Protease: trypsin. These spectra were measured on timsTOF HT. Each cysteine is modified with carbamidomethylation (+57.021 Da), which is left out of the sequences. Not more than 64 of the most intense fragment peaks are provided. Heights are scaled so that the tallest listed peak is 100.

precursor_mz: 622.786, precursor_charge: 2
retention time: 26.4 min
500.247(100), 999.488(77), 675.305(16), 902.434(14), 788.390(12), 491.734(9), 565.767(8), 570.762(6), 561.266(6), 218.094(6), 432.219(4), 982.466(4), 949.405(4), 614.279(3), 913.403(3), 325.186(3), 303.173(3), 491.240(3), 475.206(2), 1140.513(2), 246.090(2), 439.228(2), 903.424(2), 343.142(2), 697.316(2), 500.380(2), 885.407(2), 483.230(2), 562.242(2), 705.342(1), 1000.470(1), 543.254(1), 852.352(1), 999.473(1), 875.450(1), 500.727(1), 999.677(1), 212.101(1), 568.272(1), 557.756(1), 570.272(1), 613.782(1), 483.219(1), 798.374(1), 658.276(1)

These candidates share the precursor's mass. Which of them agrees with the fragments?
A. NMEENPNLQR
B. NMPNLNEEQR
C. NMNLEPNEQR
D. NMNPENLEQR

Best fit: B
In terms of matched b and y ions, the counts are 5 for A, 12 for B, 6 for C and 7 for D.

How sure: almost certain, 99%
Peak assignments:
303.17: y2
432.22: y3
561.27: y4
675.31: y5
788.39: y6
902.43: y7
999.49: y8
500.25: y8(2+)
565.77: y9(2+)
246.09: b2
343.14: b3
570.27: b5
543.25: y4-H2O
658.28: y5-NH3
885.41: y7-NH3
982.47: y8-NH3
491.24: y8-H2O(2+)
491.73: y8-NH3(2+)
218.09: a2
613.78: precursor-H2O(2+)
614.28: precursor-NH3(2+)
212.10: internal PN
325.19: internal PNL
439.23: internal PNLN
568.27: internal PNLNE
697.32: internal PNLNEE